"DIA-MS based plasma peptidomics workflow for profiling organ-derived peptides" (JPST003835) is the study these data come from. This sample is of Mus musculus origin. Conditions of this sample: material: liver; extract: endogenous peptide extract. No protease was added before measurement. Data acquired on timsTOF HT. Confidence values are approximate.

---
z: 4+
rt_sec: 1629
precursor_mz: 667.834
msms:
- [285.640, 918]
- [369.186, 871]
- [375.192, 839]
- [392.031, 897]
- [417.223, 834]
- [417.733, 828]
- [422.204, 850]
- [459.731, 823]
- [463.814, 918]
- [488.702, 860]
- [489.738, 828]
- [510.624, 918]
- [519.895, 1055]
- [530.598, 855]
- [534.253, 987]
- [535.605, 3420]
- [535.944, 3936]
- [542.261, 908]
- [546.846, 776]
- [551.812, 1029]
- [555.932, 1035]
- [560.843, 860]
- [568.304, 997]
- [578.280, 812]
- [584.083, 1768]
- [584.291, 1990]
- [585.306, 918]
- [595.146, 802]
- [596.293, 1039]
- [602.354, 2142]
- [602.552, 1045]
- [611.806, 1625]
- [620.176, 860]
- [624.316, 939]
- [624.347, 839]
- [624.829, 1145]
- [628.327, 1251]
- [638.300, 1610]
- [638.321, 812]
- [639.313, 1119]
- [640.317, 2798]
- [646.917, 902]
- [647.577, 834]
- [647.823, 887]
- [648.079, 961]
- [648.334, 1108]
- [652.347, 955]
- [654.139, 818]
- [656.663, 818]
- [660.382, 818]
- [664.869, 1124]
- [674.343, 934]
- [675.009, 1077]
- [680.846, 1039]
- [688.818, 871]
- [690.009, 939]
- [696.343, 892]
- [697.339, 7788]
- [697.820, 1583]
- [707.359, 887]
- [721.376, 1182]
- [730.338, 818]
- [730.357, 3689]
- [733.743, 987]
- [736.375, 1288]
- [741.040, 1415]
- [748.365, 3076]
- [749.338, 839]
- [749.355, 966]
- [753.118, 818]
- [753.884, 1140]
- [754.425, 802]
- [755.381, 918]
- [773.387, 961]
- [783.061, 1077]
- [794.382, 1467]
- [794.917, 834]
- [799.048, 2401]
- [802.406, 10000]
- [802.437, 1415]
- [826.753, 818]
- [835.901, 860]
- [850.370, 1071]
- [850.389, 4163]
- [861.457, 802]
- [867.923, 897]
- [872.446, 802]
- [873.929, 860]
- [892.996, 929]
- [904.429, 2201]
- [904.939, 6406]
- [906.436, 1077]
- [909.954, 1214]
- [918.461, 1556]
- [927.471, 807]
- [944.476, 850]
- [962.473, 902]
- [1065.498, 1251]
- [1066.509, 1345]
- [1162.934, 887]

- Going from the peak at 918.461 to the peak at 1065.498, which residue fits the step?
  The gap comes to 147.037. The residue that fits is methionine (M) with oxidation, residue mass 147.035.

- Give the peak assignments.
  y4 (638.300), y6 (850.389), y7++ (489.738), y9++ (611.806), y10++ (640.317), y11++ (697.339), y12++ (753.884), y13++ (802.406), y14+++ (584.291), y15++ (904.429), b5 (585.306), b6 (748.365), b7 (861.457), b8 (918.461), b8++ (459.731), b9 (1065.498), b11++ (638.321), b16++ (909.954), y11-NH3++ (688.818), b6-H2O (730.357), b9 13C (1066.509)

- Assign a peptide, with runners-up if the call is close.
  1. EKQAQYLGM(+15.99)PINGPFKPDHYRY | secure

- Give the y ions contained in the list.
  y4, y6, y7, y9, y10, y11, y12, y13, y14 and y15.

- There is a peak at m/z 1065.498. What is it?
  m/z 1065.498 represents b9, namely the first 9 residues (EKQAQYLGM), charge 1+.